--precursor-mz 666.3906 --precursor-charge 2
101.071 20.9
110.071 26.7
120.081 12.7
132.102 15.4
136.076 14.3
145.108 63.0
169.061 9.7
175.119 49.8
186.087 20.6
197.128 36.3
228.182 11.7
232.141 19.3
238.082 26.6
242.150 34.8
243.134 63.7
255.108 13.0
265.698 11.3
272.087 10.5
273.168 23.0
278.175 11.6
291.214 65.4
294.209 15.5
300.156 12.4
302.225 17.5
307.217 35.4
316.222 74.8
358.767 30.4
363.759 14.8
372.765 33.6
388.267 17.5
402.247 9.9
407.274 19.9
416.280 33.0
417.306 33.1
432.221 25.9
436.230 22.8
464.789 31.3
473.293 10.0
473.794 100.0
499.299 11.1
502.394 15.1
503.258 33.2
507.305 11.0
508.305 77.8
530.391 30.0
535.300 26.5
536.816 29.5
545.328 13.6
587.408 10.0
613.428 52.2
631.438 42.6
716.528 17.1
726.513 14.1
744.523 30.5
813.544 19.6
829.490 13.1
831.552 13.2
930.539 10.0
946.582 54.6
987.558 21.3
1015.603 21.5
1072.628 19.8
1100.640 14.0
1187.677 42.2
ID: [+144.1021]-SLGTGVATNLVR
Match confidence: 0.80
Other contenders: none
Identified fragments:
175.119: y1+
829.490: y8+
930.539: y9+
987.558: y10+
1100.640: y11+
232.141: b1+
402.247: b3+
145.108: intact tag

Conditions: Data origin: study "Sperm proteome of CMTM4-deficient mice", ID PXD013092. The sample is from Mus musculus. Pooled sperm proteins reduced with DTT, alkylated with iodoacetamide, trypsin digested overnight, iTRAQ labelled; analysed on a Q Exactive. Conditions of this sample: material: sperm; itraq mix: Cmtm4 knockout and wild type. The proteins had been digested by trypsin. Instrument for these spectra: Q Exactive.